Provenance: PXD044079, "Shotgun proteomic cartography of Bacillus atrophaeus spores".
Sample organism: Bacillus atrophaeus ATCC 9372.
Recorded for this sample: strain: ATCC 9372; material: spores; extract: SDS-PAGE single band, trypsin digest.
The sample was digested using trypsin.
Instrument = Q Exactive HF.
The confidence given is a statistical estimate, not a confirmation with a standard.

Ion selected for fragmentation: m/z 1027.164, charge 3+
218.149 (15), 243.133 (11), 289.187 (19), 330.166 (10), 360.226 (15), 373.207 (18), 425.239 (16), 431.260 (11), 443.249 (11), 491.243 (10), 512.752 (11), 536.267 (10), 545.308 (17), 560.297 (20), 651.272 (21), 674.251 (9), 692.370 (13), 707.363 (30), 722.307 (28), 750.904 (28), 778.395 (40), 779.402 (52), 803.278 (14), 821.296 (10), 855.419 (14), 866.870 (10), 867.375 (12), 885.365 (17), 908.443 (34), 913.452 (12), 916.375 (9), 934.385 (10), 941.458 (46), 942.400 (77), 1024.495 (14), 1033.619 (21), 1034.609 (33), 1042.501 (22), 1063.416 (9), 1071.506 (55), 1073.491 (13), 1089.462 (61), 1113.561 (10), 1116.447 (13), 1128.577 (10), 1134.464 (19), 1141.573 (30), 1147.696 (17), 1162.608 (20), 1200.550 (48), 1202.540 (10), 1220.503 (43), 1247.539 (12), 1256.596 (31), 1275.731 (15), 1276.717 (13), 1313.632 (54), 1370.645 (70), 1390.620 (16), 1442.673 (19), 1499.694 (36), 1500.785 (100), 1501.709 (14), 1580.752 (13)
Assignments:
218.149	y2 +AK
289.187	y3 +A
360.226	y4 +A
431.260	y5 +A
545.308	y6 +N
692.370	y7 +F
779.402	y8 +S
908.443	y9 +E
1071.506	y10 +Y
1200.550	y11 +E
1442.673	y13 +EL
1499.694	y14 +G
855.419	y16++ +PL
560.297	b5
707.363	b6 +F
778.395	b7 +A
941.458	b8 +Y
1042.501	b9 +T
1141.573	b10 +V
1256.596	b11 +D
1313.632	b12 +G
1370.645	b13 +G
1024.495	b9-H2O
512.752	b9-H2O++
243.133	internal EL
Peptide matches: {"RFNAAFAYTVDGGPLGELEYESFNAAAAK": 0.99}
Modified residues: none
Formula: C140H203N35O44
Matched intensity: 48%
Bond coverage: 21 of 28
Residues whose order the peaks leave open: R1-A5, P14-L15, E17-L18, A28-K29